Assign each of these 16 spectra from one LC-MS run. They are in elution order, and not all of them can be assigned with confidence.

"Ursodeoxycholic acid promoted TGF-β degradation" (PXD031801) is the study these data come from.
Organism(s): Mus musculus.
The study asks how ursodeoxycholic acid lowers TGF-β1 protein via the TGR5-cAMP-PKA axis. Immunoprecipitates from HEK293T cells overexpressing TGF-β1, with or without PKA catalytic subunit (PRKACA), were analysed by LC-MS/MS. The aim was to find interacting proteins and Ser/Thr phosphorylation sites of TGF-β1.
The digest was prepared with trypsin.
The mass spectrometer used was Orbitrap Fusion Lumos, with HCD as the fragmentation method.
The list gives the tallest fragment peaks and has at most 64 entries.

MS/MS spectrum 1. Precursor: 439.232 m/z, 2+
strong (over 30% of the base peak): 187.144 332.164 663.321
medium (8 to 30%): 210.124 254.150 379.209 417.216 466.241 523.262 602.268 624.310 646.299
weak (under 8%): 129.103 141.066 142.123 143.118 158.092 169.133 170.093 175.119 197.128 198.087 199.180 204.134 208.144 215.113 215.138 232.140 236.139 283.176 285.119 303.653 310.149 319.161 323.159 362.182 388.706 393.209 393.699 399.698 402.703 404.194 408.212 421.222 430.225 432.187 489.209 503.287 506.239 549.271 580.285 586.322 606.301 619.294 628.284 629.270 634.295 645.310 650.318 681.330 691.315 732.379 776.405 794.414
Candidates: none found

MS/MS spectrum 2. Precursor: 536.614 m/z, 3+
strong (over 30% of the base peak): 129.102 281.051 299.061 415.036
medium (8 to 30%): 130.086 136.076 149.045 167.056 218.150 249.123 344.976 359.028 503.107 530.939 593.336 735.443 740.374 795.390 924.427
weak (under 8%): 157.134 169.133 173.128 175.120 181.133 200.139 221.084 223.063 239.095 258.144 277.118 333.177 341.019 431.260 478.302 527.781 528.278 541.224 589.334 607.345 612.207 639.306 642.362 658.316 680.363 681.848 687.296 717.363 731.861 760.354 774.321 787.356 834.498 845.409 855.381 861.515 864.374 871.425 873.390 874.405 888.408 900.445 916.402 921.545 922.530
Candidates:
- KGS[Formyl]EQESVKEFLAK	85%
Formula: C70H114N18O25
Bond coverage: 8 of 13
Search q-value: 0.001
Order taken from the database: G2-E6, A13-K14
Fragment annotation: y1-H2O at 129.102; y1-NH3 at 130.086; y2-H2O at 200.139; y2 at 218.150; y4 at 478.302; p-NH3(3+) at 530.939; b5-NH3 at 541.224; y5-H2O at 589.334; y5 at 607.345; b11(2+) at 639.306; b6 at 687.296; y13-NH3(2+) at 731.861; y6 at 735.443; y13(2+) at 740.374; b7 at 774.321; y7 at 834.498; b8-H2O at 855.381; b8 at 873.390; y8 at 921.545

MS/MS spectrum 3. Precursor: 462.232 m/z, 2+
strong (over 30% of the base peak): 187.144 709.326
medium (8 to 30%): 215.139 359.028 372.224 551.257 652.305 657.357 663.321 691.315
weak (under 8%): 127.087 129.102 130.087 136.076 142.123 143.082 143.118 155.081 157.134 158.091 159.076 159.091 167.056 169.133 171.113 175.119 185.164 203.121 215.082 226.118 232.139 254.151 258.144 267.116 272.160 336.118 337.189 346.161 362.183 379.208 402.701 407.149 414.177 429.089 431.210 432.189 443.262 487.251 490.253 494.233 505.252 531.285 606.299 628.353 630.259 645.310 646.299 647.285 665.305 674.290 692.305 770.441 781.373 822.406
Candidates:
- TLGTGS[Formyl]FGR	90%
Formula: C39H62N12O14
Bond coverage: 8 of 8
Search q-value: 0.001
Order taken from the database: none
Fragment annotation: LG-CO internal at 143.118; y1-NH3 at 158.091; GT internal at 159.076; LG internal at 171.113; y1 at 175.119; a2 at 187.144; b2 at 215.139; y2 at 232.139; b3-H2O at 254.151; b3 at 272.160; y7-H2O(2+) at 346.161; y3-NH3 at 362.183; y3 at 379.208; y8-H2O(2+) at 402.701; y4 at 494.233; y5 at 551.257; y6 at 652.305; y7-H2O at 691.315; y7-NH3 at 692.305; y7 at 709.326; y8 at 822.406

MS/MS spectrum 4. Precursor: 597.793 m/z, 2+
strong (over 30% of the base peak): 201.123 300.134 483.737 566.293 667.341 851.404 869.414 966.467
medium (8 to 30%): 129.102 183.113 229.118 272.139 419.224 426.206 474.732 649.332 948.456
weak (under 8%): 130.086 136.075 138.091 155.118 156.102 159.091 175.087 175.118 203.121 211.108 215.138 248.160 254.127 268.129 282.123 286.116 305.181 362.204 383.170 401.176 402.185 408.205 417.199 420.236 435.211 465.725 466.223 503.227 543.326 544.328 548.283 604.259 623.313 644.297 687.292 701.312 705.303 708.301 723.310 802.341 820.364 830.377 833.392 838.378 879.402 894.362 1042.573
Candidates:
- EVPW[Oxidation]TFGGGTK	75%
Fragment annotation: y1-H2O at 129.102; y1-NH3 at 130.086; immonium W at 159.091; a2 at 201.123; b2-H2O at 211.108; b2 at 229.118; y2 at 248.160; PW[Oxidation]-CO internal at 272.139; PW[Oxidation] internal at 300.134; y3 at 305.181; y4 at 362.204; y5 at 419.224; y8-H2O(2+) at 426.206; y8(2+) at 435.211; y9-H2O(2+) at 474.732; y9(2+) at 483.737; y6-H2O at 548.283; y6 at 566.293; y7-H2O at 649.332; y7 at 667.341; y8-H2O at 851.404; y8 at 869.414; y9-H2O at 948.456; y9 at 966.467

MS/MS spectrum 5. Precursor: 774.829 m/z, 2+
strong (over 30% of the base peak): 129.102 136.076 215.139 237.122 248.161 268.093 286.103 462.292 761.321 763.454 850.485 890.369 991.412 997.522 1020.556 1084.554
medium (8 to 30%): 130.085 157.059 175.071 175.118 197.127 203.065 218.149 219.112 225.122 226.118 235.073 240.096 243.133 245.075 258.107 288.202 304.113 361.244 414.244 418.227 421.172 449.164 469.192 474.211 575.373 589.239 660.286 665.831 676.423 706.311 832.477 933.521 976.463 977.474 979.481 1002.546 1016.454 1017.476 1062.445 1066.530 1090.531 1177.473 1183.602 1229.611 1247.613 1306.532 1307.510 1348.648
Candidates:
- ELEDATETADAMN[Ammonia-loss]R	70%
Fragment annotation: y1 at 175.118; a2 at 215.139; b2-H2O at 225.122; b2 at 243.133; ADA internal at 258.107; b4-H2O at 469.192; y4 at 474.211; y5 at 589.239; y7 at 761.321; y8 at 890.369; y9 at 991.412; y10 at 1062.445; y11 at 1177.473; y12 at 1306.532

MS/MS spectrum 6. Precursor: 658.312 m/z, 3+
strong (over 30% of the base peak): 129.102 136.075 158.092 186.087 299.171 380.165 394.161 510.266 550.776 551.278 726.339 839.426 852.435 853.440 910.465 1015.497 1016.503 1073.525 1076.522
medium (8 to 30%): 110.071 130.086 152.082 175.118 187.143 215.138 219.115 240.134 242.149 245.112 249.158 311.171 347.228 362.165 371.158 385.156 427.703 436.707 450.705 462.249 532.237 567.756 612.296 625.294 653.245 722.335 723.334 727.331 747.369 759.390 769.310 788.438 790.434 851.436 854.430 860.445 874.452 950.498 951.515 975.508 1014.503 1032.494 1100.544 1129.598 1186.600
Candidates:
- [Acetyl]-HEM[Oxidation]PPHIYAITDTAYR	80%
Fragment annotation: immonium H at 110.071; immonium Y at 136.075; a1 at 152.082; y1-NH3 at 158.092; y1 at 175.118; b6-H2O(2+) at 385.156; b6(2+) at 394.161; b7(2+) at 450.705; y4 at 510.266; b8(2+) at 532.237; b9(2+) at 567.756; y5 at 625.294; b12-H2O(2+) at 723.334; y6 at 726.339; y13(2+) at 759.390; b6-H2O at 769.310; y7 at 839.426; y8 at 910.465; y9 at 1073.525; y10 at 1186.600

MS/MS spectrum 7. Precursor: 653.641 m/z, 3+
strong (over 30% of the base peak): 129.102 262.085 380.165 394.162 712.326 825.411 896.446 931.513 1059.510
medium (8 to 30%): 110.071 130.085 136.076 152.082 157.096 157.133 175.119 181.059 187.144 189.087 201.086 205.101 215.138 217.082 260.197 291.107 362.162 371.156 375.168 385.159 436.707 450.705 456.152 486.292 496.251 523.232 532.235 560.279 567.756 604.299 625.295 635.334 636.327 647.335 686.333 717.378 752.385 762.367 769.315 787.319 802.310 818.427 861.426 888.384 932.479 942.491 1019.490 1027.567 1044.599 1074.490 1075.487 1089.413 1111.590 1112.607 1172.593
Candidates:
- [Acetyl]-HEM[Oxidation]PPHIYAISESAYR	80%
Fragment annotation: immonium H at 110.071; immonium Y at 136.076; a1 at 152.082; y1 at 175.119; SE-CO internal at 189.087; SE internal at 217.082; b2-H2O at 291.107; b6-H2O(2+) at 385.159; b6(2+) at 394.162; b7(2+) at 450.705; b3 at 456.152; y4 at 496.251; b8-H2O(2+) at 523.232; b8(2+) at 532.235; b9(2+) at 567.756; y5 at 625.295; y6 at 712.326; y13(2+) at 752.385; b6-H2O at 769.315; b6 at 787.319; y7 at 825.411; y8 at 896.446; y9 at 1059.510; y10 at 1172.593

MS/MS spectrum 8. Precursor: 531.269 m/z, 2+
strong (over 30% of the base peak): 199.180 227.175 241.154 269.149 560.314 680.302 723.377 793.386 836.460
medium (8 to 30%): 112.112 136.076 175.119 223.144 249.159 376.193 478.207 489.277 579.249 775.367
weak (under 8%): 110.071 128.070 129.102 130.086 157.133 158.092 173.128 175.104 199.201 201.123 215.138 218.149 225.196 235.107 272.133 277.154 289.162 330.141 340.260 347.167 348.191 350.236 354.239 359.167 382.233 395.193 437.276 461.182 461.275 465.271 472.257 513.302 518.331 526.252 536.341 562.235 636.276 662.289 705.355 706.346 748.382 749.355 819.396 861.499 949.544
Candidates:
- [Delta:H(2)C(2)]-ELLTTMGDR	85%
Bond coverage: 6 of 8
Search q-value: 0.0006
Order taken from the database: E1-L2, G7-D8
Fragment annotation: a1 at 128.070; y1-NH3 at 158.092; y1 at 175.119; LL-CO internal at 199.180; LT internal at 215.138; LL internal at 227.175; a2 at 241.154; b2 at 269.149; y2-H2O at 272.133; y3-NH3 at 330.141; y3 at 347.167; a3 at 354.239; b3 at 382.233; y4-NH3 at 461.182; b4-H2O at 465.271; y4 at 478.207; y5 at 579.249; y6-H2O at 662.289; y6 at 680.302; y7 at 793.386

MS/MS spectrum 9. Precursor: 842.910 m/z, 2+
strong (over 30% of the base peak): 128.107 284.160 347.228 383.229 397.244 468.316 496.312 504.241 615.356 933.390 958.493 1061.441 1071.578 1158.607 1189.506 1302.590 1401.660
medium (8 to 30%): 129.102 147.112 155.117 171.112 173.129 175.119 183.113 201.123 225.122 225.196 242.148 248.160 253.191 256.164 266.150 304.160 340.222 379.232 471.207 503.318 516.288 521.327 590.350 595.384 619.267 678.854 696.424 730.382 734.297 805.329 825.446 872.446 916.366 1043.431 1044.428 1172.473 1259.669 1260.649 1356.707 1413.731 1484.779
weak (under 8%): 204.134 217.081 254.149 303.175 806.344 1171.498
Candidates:
- [Acetyl]-IQVLQQQADDAEER	85%
Formula: C69H113N21O28
Bond coverage: 11 of 13
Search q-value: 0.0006
Order taken from the database: I1-Q2, A11-E12
Fragment annotation: a1 at 128.107; y1 at 175.119; LQ internal at 242.148; a2 at 256.164; b2-H2O at 266.150; b2 at 284.160; y2 at 304.160; b3 at 383.229; a4 at 468.316; b4 at 496.312; y4 at 504.241; y5 at 619.267; y6 at 734.297; y7 at 805.329; y8-NH3 at 916.366; y8 at 933.390; y9-H2O at 1043.431; y9-NH3 at 1044.428; y9 at 1061.441; y10-H2O at 1171.498; y10-NH3 at 1172.473; y10 at 1189.506; y11 at 1302.590; y12 at 1401.660

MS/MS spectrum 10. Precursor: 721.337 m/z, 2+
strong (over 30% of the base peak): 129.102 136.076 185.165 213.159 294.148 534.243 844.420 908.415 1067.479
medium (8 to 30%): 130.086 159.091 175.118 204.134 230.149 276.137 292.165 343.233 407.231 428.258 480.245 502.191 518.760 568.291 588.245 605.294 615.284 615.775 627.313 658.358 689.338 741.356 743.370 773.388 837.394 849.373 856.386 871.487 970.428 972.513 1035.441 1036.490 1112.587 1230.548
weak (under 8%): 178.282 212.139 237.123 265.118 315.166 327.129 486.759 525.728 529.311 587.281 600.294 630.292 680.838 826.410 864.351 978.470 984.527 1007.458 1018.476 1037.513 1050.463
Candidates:
- [Formyl]-VDYKADEWLM[Oxidation]K	85%
Formula: C65H96N14O21S
Bond coverage: 7 of 10
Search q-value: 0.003
Order taken from the database: V1-D2, D6-E7, M10-K11
Fragment annotation: y1-H2O at 129.102; y1-NH3 at 130.086; immonium Y at 136.076; immonium W at 159.091; y2-CH4SO at 230.149; y2-H2O at 276.137; y2 at 294.148; KAD internal at 315.166; y3-CH4SO at 343.233; y3 at 407.231; y8-CH4SO(2+) at 486.759; ADEW internal at 502.191; y8(2+) at 518.760; y4-CH4SO at 529.311; y9-CH4SO(2+) at 568.291; b5-H2O at 587.281; y9(2+) at 600.294; b5 at 605.294; y5-CH4SO at 658.358; p-CH4SO(2+) at 689.338; y6 at 837.394; y7-CH4SO at 844.420; b7 at 849.373; y7 at 908.415; y8-CH4SO at 972.513; b8 at 1035.441

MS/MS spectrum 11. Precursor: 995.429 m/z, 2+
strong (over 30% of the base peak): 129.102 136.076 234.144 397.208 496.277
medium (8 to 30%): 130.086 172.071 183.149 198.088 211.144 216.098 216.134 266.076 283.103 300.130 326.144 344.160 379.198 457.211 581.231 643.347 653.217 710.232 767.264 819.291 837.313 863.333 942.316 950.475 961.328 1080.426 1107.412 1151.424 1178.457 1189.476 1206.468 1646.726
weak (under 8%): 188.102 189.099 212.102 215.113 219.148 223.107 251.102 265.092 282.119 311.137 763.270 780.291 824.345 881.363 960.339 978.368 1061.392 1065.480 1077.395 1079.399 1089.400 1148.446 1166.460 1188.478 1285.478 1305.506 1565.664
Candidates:
- NTQPIMDTDGSYFVYSK, carrying an aluminium ion in place of three protons (+23.958 Da) at an undetermined site	90%
Fragment annotation: y1-H2O at 129.102; y1-NH3 at 130.086; immonium Y at 136.076; PI-CO internal at 183.149; a2 at 188.102; b2-H2O at 198.088; PI internal at 211.144; b2 at 216.098; y2-H2O at 216.134; SY-CO internal at 223.107; y2 at 234.144; SY internal at 251.102; YF internal at 311.137; b3-H2O at 326.144; b3 at 344.160; y3-H2O at 379.198; y3 at 397.208; y4 at 496.277; y5 at 643.347; y8 at 950.475; y9 at 1065.480; b10-H2O at 1079.399; y11 at 1305.506; y14 at 1646.726

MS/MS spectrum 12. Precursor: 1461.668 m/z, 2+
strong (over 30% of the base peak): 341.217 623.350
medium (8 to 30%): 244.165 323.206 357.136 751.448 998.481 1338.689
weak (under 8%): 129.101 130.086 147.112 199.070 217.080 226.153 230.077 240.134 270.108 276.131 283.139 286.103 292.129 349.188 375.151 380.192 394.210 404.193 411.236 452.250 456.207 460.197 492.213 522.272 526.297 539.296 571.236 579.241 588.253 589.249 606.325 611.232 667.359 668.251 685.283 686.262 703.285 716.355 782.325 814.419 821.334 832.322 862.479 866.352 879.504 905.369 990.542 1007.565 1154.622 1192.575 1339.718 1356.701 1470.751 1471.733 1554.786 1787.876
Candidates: no confident match

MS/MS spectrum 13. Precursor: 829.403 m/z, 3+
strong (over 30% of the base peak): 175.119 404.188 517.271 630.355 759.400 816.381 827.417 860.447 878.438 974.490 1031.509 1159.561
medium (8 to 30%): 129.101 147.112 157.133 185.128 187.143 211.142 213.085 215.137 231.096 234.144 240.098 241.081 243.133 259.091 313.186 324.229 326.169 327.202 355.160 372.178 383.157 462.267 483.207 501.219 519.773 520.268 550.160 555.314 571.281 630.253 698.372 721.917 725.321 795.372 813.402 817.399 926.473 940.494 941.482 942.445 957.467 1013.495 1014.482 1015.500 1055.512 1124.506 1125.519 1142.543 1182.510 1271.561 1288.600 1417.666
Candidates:
- IAQLEE[Methyl]ELEEEQGNTELINDR	75%
- IAQLE[Methyl]EELEEEQGNTELINDR	5%
- IAQLEEE[Methyl]LEEEQGNTELINDR	5%
Fragment annotation for the leading candidate: a2 at 157.133; y1 at 175.119; b2 at 185.128; TE-H2O internal at 213.085; LE-CO internal at 215.137; TE internal at 231.096; EE-H2O internal at 241.081; LE internal at 243.133; EE internal at 259.091; b3 at 313.186; ELE internal at 372.178; y3 at 404.188; ELEE internal at 501.219; y4 at 517.271; b5 at 555.314; y10-H2O(2+) at 571.281; y5 at 630.355; b6 at 698.372; y6 at 759.400; b7 at 827.417; y7 at 860.447; b8 at 940.494; y8-NH3 at 957.467; y8 at 974.490; y9-H2O at 1013.495; y9-NH3 at 1014.482; y9 at 1031.509; y10-NH3 at 1142.543; y10 at 1159.561; y11 at 1288.600; y12 at 1417.666

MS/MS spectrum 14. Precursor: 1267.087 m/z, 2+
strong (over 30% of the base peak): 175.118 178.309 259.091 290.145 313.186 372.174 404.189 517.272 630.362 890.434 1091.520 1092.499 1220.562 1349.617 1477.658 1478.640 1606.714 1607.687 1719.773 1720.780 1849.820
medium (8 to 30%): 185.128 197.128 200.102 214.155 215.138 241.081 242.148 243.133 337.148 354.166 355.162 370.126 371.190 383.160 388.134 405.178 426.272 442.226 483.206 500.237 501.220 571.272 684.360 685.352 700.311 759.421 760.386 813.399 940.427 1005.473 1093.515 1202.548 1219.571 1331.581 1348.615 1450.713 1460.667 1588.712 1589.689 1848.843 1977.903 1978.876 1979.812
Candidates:
- IAQLEEELEEEQSN[Deamidated]MELLNDR	95%
Formula: C104H169N27O44S
Bond coverage: 18 of 20
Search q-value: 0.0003
Order taken from the database: I1-A2, M15-E16
Fragment annotation: y1 at 175.118; b2 at 185.128; AQ internal at 200.102; QL-CO internal at 214.155; LE-CO internal at 215.138; EE-H2O internal at 241.081; QL internal at 242.148; LE internal at 243.133; EE internal at 259.091; y2 at 290.145; b3 at 313.186; LEE-H2O internal at 354.166; EEE-H2O internal at 370.126; QLE internal at 371.190; LEE internal at 372.174; EEE internal at 388.134; y3 at 404.189; b4 at 426.272; AQLE internal at 442.226; y4-NH3 at 500.237; LEEE internal at 501.220; y4 at 517.272; y5 at 630.362; b6 at 684.360; b7 at 813.399; y7 at 890.434; y8 at 1005.473; y9 at 1092.499; y10-H2O at 1202.548; y10 at 1220.562; y11-H2O at 1331.581; y11 at 1349.617; y12 at 1478.640; y13-H2O at 1589.689; y13 at 1607.687; y14 at 1720.780; y15 at 1849.820; y16 at 1978.876

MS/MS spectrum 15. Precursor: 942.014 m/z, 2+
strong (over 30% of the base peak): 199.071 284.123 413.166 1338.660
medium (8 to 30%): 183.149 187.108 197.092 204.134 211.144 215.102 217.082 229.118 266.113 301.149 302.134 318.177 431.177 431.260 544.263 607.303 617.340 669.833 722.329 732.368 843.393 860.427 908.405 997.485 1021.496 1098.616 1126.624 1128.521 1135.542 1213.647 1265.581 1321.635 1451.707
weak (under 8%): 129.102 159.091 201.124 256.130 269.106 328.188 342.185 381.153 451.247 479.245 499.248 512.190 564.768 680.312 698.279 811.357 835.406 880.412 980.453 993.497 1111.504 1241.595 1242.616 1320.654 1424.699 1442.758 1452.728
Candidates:
- DIVLTQSPASLAVS[Formyl]LGQR	15%
- DIVLTQSPAS[Formyl]LAVSLGQR	15%
- DIVLTQS[Formyl]PASLAVSLGQR	10%
Fragment annotation for the leading candidate: a2 at 201.124; b2 at 229.118; b3 at 328.188; y3-H2O at 342.185; y11 at 1126.624; y12 at 1213.647; y14 at 1442.758

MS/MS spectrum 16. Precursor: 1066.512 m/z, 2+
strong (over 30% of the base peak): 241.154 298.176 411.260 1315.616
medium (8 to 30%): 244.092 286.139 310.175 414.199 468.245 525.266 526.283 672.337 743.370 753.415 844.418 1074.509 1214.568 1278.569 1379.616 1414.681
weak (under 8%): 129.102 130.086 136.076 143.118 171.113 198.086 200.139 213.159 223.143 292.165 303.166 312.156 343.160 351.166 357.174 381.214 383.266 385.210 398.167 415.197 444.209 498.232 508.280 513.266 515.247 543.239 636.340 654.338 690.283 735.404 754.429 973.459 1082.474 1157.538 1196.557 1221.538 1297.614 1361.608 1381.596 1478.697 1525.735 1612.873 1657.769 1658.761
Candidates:
- [Formyl]-IVGLDQVTGM[Oxidation]TETAFGSAYK	80%
Fragment annotation: y1-H2O at 129.102; y1-NH3 at 130.086; immonium Y at 136.076; GL-CO internal at 143.118; GL internal at 171.113; a2 at 213.159; b2-H2O at 223.143; b2 at 241.154; DQ internal at 244.092; GLD internal at 286.139; y2-H2O at 292.165; b3 at 298.176; y2 at 310.175; DQV internal at 343.160; LDQ internal at 357.174; y3 at 381.214; a4 at 383.266; VGLD internal at 385.210; b4 at 411.260; GLDQ internal at 414.199; DQVT internal at 444.209; y4 at 468.245; b5-H2O at 508.280; y5 at 525.266; b5 at 526.283; b6-H2O at 636.340; b6 at 654.338; y6 at 672.337; b7-H2O at 735.404; y7 at 743.370; b7 at 753.415; y8 at 844.418; y9 at 973.459; y10 at 1074.509; y11-CH4SO at 1157.538; y12-CH4SO at 1214.568; y11 at 1221.538; y12 at 1278.569; y13-CH4SO at 1315.616; y13-H2O at 1361.608; y13 at 1379.616; y14-CH4SO at 1414.681; y14 at 1478.697; y16-CH4SO at 1657.769; y16-CH4SO 13C at 1658.761